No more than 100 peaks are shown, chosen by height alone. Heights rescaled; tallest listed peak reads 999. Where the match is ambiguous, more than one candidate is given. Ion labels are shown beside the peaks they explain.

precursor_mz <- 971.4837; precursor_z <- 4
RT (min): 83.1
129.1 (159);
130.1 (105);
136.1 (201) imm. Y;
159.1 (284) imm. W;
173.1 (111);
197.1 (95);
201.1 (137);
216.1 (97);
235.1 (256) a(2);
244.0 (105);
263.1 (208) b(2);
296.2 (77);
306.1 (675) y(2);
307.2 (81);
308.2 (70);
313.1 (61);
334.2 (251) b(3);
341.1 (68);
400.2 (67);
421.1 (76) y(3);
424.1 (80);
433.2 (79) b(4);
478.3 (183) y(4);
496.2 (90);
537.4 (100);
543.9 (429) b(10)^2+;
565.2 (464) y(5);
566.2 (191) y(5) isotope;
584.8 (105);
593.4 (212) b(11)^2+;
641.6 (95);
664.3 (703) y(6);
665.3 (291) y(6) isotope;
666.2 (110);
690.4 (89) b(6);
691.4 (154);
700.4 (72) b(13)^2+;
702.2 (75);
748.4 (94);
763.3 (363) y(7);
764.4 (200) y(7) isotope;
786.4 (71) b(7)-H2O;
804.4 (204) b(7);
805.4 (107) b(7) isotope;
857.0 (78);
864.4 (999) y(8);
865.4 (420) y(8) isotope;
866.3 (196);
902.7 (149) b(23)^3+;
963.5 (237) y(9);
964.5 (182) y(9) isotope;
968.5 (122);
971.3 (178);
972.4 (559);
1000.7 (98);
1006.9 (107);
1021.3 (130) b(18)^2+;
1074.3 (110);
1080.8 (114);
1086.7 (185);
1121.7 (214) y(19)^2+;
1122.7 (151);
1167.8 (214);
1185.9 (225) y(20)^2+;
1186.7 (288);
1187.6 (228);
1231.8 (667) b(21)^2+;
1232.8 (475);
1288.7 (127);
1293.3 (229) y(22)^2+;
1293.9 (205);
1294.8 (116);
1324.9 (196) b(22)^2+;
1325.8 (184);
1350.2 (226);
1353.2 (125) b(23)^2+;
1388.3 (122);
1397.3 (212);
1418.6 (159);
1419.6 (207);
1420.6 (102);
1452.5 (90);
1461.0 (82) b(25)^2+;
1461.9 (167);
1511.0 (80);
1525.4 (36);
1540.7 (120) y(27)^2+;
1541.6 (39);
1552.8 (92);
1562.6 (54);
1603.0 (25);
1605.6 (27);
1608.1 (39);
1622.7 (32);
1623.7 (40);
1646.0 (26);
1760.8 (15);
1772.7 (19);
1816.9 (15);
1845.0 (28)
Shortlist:
* VYAVEKNPNAVITLEGWRYEEWGSQVTVVSGDMR | 99%
Modified residues: none
Share of listed intensity explained: 55%
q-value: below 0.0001
Neutral mass: 3881.906 Da
Stretches of unproven order: V1-Y2, E5-K6, P8-A10, G16-R18, Y19-E21, S24-Q25, M33-R34

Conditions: Derived from Xenopus laevis. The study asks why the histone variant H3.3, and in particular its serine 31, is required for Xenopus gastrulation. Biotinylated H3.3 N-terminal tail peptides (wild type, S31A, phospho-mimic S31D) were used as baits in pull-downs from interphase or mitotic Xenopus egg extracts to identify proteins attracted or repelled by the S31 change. Sample details: material: egg extract; extract: biotinylated H3.3 N-terminal tail peptide pull-down, streptavidin beads. Digestion: trypsin. MS/MS on Orbitrap Fusion, fragmentation by HCD. MS2 resolution: low (0.5 m/z tolerance).